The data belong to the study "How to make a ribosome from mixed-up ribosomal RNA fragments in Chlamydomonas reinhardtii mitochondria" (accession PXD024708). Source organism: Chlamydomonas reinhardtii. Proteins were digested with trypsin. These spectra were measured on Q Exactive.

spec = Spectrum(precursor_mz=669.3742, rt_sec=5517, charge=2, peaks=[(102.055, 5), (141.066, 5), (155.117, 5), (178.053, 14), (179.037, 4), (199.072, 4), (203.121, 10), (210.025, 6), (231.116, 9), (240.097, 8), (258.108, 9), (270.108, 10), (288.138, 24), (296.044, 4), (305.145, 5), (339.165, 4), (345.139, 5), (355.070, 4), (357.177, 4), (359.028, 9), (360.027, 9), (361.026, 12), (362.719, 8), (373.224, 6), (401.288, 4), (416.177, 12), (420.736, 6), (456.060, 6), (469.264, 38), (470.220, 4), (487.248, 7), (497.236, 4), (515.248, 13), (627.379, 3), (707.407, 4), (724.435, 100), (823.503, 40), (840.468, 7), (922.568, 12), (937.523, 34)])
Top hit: ASEQVVPPEILR, good, 90%
Mods: none; Theoretical neutral mass: 1336.7351 Da; Error: -0.9 ppm; Explained intensity: 54%; Backbone bonds with an ion: 5 of 11; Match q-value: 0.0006; Source protein: Large ribosomal subunit protein bL25 beta domain-containing protein (CHLRE_02g081450v5, A0A2K3E0K7); Residues: 58-69; Precursor neutral mass: 1336.734 Da
Annotation: 102.055 -> immonium E, 141.066 -> b2-H2O, 240.097 -> EQ-H2O internal, 258.108 -> EQ internal, 270.108 -> b3-H2O, 339.165 -> EQV-H2O internal, 345.139 -> SEQ internal, 357.177 -> EQV internal, 362.719 -> y6^2, 401.288 -> y3, 416.177 -> b4, 487.248 -> a5, 497.236 -> b5-H2O, 515.248 -> b5, 627.379 -> y5, 707.407 -> y6-NH3, 724.435 -> y6, 823.503 -> y7, 922.568 -> y8